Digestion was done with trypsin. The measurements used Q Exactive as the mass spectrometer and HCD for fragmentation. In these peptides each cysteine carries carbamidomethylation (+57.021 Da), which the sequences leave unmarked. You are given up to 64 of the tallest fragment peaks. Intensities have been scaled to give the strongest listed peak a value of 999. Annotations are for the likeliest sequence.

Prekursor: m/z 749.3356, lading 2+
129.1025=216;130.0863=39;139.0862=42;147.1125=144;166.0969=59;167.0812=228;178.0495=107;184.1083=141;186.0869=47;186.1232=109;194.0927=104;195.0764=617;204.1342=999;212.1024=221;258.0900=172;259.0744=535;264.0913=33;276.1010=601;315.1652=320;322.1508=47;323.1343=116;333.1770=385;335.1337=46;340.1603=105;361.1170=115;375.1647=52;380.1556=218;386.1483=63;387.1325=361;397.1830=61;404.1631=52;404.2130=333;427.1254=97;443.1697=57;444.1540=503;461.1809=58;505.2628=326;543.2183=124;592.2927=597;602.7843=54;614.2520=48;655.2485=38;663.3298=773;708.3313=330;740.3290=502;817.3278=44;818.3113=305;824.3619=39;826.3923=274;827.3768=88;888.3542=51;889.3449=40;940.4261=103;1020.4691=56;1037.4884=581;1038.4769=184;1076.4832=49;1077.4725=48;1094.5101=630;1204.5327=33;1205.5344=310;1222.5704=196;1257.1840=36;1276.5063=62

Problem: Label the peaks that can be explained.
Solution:
ion	m/z
y1 +K	147.1125
y2 +G	204.1342
y3 +E	333.1770
y4 +A	404.2130
y5 +T	505.2628
y6 +S	592.2927
y7 +A	663.3298
y8 +Y	826.3923
y10 +PN	1037.4884
y11 +G	1094.5101
y12 +Q	1222.5704
b2 +QM[Oxidation]	276.1010
b3 +Q	404.1631
b4 +G	461.1809
y1-H2O	129.1025
y1-NH3	130.0863
y2-H2O	186.1232
y3-H2O	315.1652
y10-NH3	1020.4691
y12-NH3	1205.5344
y12-H2O(2+)	602.7843
b2-CH4SO	212.1024
b2-H2O	258.0900
b2-NH3	259.0744
b3-CH4SO	340.1603
b3-H2O	386.1483
b3-NH3	387.1325
b4-CH4SO	397.1830
b4-H2O	443.1697
b4-NH3	444.1540
b6-NH3	655.2485
b7-H2O	817.3278
b7-NH3	818.3113
b8-NH3	889.3449
parent-H2O(2+)	740.3290
QG internal	186.0869
PNY internal	375.1647

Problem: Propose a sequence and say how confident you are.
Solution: QM[Oxidation]QGPNYASTAEGK (confidence 0.99)

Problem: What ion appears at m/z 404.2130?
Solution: The signal at m/z 404.2130 corresponds to y4, namely the last 4 residues (AEGK), charge 1+.

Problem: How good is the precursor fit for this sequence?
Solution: Computed m/z 749.3356, giving +0.1 ppm error.

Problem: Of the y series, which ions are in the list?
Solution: y1, y2, y3, y4, y5, y6, y7, y8, y10, y11 and y12.